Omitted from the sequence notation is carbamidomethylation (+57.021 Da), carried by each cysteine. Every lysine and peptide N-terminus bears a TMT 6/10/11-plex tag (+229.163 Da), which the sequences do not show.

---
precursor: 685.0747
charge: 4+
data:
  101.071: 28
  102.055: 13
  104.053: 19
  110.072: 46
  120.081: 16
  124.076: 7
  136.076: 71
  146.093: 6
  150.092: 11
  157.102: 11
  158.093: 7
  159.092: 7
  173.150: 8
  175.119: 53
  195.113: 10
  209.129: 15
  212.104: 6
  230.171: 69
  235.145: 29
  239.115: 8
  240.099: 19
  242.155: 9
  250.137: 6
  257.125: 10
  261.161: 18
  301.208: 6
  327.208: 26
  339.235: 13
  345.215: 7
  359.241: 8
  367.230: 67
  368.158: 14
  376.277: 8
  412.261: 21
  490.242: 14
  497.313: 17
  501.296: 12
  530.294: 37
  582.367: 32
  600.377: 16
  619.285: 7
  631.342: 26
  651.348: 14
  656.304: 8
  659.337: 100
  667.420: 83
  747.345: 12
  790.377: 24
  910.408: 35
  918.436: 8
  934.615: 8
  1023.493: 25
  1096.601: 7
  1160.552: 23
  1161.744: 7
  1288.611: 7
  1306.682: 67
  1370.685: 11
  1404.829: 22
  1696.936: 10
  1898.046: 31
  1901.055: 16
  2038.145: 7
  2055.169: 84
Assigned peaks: 175.119 -> y1; 490.242 -> y3; 619.285 -> y4; 747.345 -> y5; 910.408 -> y6; 1023.493 -> y7; 1160.552 -> y8; 1288.611 -> y9; 367.230 -> b1; 530.294 -> b2; 659.337 -> b3; 790.377 -> b4; 918.436 -> b5; 158.093 -> y1-NH3; 339.235 -> a1; 631.342 -> a3; 257.125 -> QQ internal; 101.071 -> imm(Q); 102.055 -> imm(E); 104.053 -> imm(M); 110.072 -> imm(H); 120.081 -> imm(F); 136.076 -> imm(Y); 159.092 -> imm(W); 230.171 -> intact tag
Suggested sequence: HYEMQQQQFQHLYQEWER
Estimated probability: 0.99
Elemental formula: C120[13C]4H174N33[15N]O35S; Monoisotopic mass: 2736.2706 Da; Share of listed intensity explained: 51%; Protein: YLP motif-containing protein 1 (YLPM1, P49750); Protein positions: 440-457; Order not shown by the fragments: Q6-F9, W16-E17

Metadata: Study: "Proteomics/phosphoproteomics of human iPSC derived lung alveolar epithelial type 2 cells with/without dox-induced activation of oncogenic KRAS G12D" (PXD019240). Organism: Homo sapiens. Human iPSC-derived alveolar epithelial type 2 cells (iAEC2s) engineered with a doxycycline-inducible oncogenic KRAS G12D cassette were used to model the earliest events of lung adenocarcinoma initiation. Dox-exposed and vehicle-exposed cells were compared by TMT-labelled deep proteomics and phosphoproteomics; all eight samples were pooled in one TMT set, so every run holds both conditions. Sample conditions: strain: iPSC line with NKX2-1 GFP and SFTPC tdTomato reporters; material: iPSC-derived alveolar epithelial type 2 cells; genotype: doxycycline-inducible KRAS G12D in AAVS1; extract: whole proteome; tmt mix: doxycycline vs vehicle. Proteolysis was carried out with trypsin. The mass spectrometer was Q Exactive HF-X. Fragment m/z values are singly charged equivalents where a charge could be assigned, and as recorded otherwise.